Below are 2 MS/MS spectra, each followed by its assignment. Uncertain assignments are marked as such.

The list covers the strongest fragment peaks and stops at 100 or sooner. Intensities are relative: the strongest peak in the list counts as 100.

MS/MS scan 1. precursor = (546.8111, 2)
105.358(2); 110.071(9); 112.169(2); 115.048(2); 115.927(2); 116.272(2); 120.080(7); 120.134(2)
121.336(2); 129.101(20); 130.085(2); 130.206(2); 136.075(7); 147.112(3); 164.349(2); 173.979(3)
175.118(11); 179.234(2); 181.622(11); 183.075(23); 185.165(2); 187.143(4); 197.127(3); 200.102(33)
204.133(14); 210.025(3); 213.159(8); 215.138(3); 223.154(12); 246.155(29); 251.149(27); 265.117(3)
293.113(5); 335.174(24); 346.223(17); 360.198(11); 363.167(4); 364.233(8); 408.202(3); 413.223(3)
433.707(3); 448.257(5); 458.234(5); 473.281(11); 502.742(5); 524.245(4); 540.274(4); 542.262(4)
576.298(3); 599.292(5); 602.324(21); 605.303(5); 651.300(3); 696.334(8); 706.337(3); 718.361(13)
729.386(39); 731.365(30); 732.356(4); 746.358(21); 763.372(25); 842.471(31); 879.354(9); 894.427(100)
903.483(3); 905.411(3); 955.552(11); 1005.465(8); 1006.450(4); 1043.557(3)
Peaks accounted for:
175.118	y1 +R
729.386	y6
842.471	y7 +L
955.552	y8 +L
251.149	b2 +HL
364.233	b3 +L
413.223	y7-17^2
346.223	b3-18
223.154	a2
110.071	immonium H
Candidate sequences:
#1 HLLPVETQR (55%)

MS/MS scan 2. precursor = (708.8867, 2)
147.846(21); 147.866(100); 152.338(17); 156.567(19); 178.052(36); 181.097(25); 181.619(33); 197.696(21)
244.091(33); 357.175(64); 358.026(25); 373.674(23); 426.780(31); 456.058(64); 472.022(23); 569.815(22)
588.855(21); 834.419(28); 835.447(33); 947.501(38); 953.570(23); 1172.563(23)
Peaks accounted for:
834.419	y8
947.501	y9 +L
244.091	b2 +DQ
357.175	b3 +L
Candidate sequences:
#1 DQLLLGPTYATPK (30%)

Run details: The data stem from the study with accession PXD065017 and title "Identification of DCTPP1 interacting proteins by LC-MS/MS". The sample under study is from Homo sapiens. Sample details: strain: HTR-8/SVneo; material: cell lysate; treatment: anti-HA immunoprecipitation; extract: anti-HA immunoprecipitate, in-gel tryptic digest. The enzyme used for digestion was trypsin. Acquisition was done on Orbitrap Eclipse. The software merged each recognised isotope cluster into one peak at charge 1.